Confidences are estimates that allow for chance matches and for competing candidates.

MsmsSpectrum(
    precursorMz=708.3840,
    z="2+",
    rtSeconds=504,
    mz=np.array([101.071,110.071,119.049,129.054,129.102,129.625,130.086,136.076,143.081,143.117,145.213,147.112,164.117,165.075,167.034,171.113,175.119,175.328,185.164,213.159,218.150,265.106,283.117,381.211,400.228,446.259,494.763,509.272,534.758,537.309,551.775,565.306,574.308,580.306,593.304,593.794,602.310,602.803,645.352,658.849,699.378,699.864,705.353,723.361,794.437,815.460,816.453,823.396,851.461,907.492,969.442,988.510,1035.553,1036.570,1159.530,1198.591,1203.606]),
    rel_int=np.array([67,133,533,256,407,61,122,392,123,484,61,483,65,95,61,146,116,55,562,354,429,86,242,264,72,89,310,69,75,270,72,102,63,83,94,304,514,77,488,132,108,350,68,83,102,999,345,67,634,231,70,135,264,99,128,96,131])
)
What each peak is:
Imm-Q 101.071
Imm-H 110.071
y1-H2O 129.102
y1-NH3 130.086
Imm-Y 136.076
y1 147.112
a2 185.164
b2 213.159
y2 218.150
y3 381.211
y9(2+) 494.763
y4 509.272
a5 537.309
y10(2+) 551.775
b5 565.306
y5 580.306
y11-H2O(2+) 593.304
y11-NH3(2+) 593.794
y11(2+) 602.310
y12(2+) 658.849
precursor-H2O(2+) 699.378
precursor-NH3(2+) 699.864
y7 794.437
y8 851.461
b9 907.492
y9 988.510
b10 1035.553
y11 1203.606
Putative peptide: VITNHGTLAQYAK
Assignment confidence: 99%
Modified residues: none
Error: -2.4 ppm
Share of listed intensity explained: 58%
Bond coverage: 11 of 12
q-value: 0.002
Observed mass: 1414.753 Da
Order not fixed by the main ion series: T7-L8

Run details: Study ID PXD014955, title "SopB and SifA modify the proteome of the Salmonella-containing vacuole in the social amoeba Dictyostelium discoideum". Species listed for the study: Dictyostelium discoideum and Salmonella enterica subsp. enterica serovar Typhimurium str. 14028S. The sample: fraction: gel slice 7. The proteins underwent trypsin digestion. Tandem mass spectra were obtained on Q Exactive by means of HCD fragmentation.